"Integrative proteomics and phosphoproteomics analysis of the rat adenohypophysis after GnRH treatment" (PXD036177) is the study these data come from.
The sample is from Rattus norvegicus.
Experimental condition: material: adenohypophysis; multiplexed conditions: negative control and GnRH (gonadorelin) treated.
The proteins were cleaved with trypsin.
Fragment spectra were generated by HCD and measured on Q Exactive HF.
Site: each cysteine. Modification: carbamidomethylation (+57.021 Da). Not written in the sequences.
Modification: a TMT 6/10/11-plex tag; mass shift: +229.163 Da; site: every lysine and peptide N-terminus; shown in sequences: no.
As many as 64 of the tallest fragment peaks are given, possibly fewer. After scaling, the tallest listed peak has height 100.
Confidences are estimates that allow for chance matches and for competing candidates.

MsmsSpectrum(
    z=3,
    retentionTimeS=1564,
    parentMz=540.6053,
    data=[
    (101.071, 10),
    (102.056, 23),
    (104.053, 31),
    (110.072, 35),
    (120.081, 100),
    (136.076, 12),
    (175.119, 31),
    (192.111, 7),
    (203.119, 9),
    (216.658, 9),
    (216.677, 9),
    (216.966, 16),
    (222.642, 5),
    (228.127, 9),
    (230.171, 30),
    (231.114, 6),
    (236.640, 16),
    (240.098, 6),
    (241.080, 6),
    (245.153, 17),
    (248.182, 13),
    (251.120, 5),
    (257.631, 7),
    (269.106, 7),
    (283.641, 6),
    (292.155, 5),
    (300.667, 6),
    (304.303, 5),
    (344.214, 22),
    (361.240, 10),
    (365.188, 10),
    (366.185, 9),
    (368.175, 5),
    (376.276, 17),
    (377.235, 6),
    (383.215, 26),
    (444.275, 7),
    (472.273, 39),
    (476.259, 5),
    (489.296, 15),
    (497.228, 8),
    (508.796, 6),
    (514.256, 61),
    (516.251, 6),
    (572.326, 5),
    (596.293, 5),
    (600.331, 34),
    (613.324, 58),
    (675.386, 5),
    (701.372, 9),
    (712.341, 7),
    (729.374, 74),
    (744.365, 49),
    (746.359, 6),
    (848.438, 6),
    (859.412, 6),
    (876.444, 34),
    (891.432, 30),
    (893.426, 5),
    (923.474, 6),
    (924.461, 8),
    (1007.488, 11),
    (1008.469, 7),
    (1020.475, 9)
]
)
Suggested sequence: NQQEFMVMHAR
Reliability: secure
Monoisotopic mass: 1618.7911 Da
Share of listed intensity explained: 74%
Bonds covered: 9 of 10
Order not shown by the fragments: H9-A10
What each peak is: y1 +R 175.119, y3 +HA 383.215, y3++ 192.111, y4 +M 514.256, y4++ 257.631, y5 +V 613.324, y6 +M 744.365, y7 +F 891.432, y8 +E 1020.475, b1 +N 344.214, b2 +Q 472.273, b3 +Q 600.331, b4 +E 729.374, b5 +F 876.444, b6 +M 1007.488, y3-NH3 366.185, y4-NH3 497.228, y5-NH3 596.293, b4-NH3 712.341, b5-NH3 859.412, a2 444.275, internal MV-CO 203.119, internal MV 231.114, internal MH 269.106, internal VMH 368.175, imm. Q 101.071, imm. E 102.056, imm. M 104.053, imm. H 110.072, imm. F 120.081, tag ion 230.171